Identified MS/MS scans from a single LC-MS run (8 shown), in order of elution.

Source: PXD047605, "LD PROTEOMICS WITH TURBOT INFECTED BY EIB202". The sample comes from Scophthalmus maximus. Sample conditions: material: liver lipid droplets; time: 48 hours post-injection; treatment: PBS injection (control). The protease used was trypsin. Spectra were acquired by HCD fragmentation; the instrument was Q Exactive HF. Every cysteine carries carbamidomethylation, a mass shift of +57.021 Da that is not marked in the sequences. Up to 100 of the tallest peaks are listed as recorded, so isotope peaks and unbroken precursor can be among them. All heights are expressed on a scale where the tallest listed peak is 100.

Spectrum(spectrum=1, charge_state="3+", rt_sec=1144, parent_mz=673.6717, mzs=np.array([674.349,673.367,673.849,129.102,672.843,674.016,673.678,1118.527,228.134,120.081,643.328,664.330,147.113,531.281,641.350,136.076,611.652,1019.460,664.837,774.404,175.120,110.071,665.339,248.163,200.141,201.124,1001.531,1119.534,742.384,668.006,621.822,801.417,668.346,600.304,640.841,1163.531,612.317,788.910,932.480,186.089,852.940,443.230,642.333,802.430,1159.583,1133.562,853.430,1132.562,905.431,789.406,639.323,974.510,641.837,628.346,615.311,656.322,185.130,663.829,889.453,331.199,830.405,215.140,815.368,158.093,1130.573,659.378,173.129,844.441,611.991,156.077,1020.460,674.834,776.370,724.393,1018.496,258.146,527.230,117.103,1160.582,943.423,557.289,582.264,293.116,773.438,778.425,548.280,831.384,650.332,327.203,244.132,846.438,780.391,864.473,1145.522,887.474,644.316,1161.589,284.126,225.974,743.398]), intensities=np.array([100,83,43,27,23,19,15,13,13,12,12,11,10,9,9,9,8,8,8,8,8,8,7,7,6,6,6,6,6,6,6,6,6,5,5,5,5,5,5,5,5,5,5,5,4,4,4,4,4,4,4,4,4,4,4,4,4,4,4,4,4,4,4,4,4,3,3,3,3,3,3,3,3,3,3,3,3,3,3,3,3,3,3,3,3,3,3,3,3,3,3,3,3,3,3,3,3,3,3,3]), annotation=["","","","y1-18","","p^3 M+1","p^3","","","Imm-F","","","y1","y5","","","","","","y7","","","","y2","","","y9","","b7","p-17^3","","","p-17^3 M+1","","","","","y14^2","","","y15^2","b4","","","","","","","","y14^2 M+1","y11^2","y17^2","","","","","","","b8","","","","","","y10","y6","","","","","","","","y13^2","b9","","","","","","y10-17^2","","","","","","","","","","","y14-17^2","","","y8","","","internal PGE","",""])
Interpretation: ADKQEAVFENLDKPGETK, 0.99
Mods: none
Bond coverage: 13 of 17

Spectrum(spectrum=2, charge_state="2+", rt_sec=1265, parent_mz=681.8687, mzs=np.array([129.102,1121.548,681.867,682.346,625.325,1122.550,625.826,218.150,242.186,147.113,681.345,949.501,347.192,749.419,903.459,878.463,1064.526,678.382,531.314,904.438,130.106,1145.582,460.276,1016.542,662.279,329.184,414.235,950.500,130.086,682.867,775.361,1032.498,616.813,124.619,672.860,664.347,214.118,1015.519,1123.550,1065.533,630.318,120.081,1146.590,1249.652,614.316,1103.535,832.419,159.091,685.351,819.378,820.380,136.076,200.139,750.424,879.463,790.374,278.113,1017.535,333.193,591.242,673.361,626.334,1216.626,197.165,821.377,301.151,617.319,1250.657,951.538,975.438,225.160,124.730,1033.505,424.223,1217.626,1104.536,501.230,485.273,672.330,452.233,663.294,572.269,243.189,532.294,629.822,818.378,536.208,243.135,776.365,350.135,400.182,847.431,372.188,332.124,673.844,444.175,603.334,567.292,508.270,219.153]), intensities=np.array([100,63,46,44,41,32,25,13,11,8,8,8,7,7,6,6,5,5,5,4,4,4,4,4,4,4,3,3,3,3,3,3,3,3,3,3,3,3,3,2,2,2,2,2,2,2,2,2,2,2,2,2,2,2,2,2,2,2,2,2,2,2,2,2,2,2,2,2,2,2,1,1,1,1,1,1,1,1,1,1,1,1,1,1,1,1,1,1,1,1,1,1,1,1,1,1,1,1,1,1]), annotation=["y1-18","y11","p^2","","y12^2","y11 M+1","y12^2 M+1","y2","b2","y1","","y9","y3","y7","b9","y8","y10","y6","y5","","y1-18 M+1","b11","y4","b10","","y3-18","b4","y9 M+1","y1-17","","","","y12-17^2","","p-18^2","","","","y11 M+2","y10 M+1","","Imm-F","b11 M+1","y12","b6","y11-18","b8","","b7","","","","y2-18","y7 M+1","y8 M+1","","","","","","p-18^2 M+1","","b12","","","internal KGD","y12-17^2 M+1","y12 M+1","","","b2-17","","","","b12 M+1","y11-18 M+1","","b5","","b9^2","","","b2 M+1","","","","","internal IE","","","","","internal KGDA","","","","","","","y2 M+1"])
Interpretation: IKGDAEAFAIEAK, 0.99
Mods: none
Bond coverage: 12 of 12
Organism: Scophthalmus maximus

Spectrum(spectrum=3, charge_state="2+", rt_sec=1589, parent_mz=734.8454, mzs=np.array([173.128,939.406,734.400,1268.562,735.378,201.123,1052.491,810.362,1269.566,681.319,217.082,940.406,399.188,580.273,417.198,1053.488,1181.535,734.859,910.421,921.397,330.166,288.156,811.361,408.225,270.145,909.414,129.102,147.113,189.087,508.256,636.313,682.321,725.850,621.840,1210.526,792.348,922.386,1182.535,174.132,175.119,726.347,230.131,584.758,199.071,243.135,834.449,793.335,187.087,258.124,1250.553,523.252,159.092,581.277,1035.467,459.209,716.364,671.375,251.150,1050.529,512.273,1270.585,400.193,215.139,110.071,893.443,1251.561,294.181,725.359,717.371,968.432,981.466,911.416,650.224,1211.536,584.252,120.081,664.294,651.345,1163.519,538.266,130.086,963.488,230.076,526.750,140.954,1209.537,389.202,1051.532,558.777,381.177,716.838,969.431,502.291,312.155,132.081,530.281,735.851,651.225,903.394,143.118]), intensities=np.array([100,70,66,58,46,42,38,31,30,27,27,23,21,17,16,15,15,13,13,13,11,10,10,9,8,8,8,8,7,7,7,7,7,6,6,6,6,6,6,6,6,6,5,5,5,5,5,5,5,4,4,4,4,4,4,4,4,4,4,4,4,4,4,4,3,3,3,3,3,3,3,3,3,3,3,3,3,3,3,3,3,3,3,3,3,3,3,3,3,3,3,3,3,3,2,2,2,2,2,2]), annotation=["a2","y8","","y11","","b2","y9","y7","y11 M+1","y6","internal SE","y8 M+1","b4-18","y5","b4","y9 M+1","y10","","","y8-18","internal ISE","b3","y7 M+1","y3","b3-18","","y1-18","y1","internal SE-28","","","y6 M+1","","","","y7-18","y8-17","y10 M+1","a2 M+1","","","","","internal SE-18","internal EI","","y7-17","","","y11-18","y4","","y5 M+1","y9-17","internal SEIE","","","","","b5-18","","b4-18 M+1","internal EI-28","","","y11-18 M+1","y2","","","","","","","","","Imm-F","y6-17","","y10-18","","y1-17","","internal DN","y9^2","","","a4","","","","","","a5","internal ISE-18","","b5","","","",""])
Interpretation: SISEIEETGDNFK, 0.99
Mods: none
Bond coverage: 11 of 12

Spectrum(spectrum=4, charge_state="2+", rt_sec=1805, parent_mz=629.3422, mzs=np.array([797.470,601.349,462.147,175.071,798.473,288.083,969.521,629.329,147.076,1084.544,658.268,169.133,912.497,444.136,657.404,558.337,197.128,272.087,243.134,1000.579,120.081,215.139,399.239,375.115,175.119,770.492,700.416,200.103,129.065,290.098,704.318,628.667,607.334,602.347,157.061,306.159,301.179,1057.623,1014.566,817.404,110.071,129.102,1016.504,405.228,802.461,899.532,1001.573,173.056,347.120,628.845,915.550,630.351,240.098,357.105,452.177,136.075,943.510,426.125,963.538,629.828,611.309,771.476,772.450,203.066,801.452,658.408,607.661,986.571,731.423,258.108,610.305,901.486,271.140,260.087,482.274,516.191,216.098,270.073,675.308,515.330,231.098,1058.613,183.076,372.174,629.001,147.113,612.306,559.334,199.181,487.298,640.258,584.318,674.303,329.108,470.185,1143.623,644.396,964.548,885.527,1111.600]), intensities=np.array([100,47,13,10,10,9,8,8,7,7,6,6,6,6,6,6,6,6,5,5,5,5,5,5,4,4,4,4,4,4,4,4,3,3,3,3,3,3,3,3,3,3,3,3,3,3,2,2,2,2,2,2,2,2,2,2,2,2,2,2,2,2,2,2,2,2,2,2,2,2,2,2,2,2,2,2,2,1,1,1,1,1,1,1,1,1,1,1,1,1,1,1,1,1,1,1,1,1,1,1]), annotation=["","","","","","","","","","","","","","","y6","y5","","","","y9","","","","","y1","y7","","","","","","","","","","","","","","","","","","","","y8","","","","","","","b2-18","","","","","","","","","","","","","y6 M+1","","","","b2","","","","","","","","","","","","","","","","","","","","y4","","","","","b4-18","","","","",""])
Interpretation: EQTELVAQALR, 0.90
Mods: none
Bond coverage: 7 of 10
Likely co-fragmented peptide: SSDGDPVPVVMR (2+), giving b2 175.07, b3 290.10, y2 306.16, b4 347.12, y3 405.23, b5 462.15, y5 601.35, b7 658.27, y6 700.42, y7 797.47, y8 912.50, y9 969.52, y10 1084.54

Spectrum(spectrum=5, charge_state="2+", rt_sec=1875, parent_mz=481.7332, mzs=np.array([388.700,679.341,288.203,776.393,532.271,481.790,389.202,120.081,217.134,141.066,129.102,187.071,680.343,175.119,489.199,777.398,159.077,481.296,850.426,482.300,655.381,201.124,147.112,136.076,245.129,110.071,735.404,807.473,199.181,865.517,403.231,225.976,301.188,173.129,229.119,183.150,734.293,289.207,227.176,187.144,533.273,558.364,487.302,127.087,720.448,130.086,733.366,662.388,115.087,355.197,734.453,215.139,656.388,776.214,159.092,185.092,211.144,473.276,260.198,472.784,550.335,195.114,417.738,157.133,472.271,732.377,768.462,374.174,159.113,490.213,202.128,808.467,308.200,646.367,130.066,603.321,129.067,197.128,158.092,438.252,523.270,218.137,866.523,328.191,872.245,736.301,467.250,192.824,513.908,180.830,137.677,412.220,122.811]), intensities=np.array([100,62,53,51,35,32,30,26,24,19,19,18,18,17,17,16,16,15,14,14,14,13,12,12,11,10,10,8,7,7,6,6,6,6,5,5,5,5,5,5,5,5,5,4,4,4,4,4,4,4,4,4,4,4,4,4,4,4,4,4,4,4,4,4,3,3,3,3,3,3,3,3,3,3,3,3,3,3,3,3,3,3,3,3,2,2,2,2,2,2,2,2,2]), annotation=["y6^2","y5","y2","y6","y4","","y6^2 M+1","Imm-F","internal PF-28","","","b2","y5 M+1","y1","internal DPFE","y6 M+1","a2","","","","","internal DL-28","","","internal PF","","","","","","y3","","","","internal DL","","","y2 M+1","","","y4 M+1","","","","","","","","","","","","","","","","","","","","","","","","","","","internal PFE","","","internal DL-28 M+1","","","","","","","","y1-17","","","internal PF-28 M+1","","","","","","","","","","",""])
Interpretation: ADPFEDLR, 0.99
Mods: none
Bond coverage: 6 of 7

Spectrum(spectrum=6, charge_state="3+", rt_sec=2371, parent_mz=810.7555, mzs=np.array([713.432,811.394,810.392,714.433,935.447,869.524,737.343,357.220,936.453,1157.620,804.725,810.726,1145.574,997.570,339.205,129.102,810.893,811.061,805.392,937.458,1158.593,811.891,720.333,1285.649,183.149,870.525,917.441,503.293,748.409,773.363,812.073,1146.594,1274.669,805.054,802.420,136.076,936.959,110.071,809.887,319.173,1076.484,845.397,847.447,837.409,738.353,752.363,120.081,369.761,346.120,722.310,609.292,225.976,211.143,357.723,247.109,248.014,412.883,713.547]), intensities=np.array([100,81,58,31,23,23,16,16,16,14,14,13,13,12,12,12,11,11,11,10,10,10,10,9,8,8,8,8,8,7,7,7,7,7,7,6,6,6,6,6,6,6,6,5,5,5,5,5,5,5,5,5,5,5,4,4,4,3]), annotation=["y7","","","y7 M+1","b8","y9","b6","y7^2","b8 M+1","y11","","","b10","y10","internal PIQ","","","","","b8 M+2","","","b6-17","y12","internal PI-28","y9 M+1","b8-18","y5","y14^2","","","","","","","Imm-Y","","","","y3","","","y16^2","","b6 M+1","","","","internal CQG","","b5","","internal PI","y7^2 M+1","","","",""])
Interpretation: KSEYTQPTPIQCQGVPIALSGR, 0.90
Mods: only the fixed ones
Bond coverage: 10 of 21

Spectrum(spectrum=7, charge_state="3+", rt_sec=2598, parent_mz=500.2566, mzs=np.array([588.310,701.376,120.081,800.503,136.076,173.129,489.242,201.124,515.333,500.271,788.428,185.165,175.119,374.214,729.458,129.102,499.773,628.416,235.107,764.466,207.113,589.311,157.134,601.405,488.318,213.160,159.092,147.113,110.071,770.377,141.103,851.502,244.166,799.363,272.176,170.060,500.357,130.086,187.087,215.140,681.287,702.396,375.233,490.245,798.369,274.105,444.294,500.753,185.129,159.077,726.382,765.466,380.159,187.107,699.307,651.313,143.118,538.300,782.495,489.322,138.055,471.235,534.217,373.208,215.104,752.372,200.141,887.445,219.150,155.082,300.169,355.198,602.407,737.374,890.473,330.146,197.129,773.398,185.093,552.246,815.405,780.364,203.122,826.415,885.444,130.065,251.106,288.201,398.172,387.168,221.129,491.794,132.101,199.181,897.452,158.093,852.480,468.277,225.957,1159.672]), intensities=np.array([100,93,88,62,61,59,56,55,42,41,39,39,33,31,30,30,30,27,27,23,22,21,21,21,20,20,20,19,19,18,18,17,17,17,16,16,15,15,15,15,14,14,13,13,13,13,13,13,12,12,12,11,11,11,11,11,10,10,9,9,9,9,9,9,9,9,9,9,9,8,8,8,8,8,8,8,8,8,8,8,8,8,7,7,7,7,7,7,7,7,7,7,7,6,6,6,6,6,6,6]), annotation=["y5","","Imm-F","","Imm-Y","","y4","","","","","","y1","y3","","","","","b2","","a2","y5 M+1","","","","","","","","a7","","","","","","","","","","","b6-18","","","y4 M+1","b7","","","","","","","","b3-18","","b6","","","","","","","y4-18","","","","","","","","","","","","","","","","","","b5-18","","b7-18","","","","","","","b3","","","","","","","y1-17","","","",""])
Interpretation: FSYATEVLVDQAR, 0.99
Mods: none
Bond coverage: 8 of 12

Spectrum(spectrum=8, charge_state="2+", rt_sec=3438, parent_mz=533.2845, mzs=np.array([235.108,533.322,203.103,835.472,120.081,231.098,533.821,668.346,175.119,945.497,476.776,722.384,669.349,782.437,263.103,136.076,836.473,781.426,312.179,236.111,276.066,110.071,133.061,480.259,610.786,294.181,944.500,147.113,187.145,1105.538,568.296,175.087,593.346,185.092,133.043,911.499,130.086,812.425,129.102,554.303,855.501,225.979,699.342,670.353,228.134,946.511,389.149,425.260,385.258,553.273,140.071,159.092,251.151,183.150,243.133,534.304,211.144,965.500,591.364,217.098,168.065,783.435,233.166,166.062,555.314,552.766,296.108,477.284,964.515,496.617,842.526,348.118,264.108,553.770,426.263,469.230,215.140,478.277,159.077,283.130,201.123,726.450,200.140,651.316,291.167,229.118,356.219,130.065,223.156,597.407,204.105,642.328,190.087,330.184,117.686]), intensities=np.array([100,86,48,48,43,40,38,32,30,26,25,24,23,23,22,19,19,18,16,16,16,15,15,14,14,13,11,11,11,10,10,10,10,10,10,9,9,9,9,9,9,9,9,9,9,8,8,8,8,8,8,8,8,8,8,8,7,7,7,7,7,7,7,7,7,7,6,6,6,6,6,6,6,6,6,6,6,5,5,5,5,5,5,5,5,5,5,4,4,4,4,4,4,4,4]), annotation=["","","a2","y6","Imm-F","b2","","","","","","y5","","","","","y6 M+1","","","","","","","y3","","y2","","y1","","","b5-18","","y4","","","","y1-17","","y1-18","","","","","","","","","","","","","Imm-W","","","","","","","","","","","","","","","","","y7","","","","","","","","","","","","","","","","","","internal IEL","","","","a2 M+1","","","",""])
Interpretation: TEIELWFK, 0.99
Mods: none
Bond coverage: 7 of 7
Likely co-fragmented peptide: DFIDCYLNEIHR (3+), giving y1 175.12, b2 263.10, y2 312.18, y3 425.26, y4 554.30, y5 668.35, y7 944.50